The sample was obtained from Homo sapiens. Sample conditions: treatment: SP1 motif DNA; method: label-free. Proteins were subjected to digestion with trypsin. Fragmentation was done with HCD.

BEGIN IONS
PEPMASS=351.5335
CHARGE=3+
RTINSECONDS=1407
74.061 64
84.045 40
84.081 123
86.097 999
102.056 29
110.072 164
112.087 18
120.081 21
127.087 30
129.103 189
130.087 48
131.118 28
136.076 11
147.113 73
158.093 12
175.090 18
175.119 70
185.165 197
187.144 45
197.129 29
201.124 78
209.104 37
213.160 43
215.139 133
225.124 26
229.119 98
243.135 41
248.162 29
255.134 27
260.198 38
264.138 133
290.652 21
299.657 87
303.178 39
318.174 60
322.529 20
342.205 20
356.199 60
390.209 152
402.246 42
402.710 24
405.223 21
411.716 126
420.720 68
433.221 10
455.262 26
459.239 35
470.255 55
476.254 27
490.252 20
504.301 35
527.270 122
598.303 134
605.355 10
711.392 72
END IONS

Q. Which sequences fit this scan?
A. {"IVELAHSGAR": 0.99}

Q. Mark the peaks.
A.
m/z 84.05: E-H2O immonium
m/z 86.10: L/I immonium
m/z 102.06: E immonium
m/z 110.07: H immonium
m/z 112.09: R-NH3 immonium
m/z 158.09: y1-NH3
m/z 175.12: y1
m/z 185.17: a2
m/z 201.12: internal VE-CO
m/z 209.10: internal AH
m/z 213.16: b2
m/z 215.14: internal EL-CO
m/z 225.12: internal EL-H2O
m/z 229.12: internal VE
m/z 243.14: internal EL
m/z 255.13: y5-H2O^2
m/z 264.14: y5^2
m/z 290.65: y6-H2O^2
m/z 299.66: y6^2
m/z 303.18: y3
m/z 342.21: b3
m/z 356.20: y7^2
m/z 390.21: y4
m/z 411.72: y8-H2O^2
m/z 420.72: y8^2
m/z 470.26: y9^2
m/z 527.27: y5
m/z 598.30: y6
m/z 711.39: y7

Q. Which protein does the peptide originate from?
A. Paired box protein Pax-6 (PAX6, P26367), residues 29 to 38.

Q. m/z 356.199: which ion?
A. m/z 356.199: y7^2, the last 7 residues (LAHSGAR), charge 2+.

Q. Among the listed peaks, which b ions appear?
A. b2 and b3.

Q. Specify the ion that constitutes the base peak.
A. m/z 86.097 is L/I immonium: the immonium ion of leucine or isoleucine.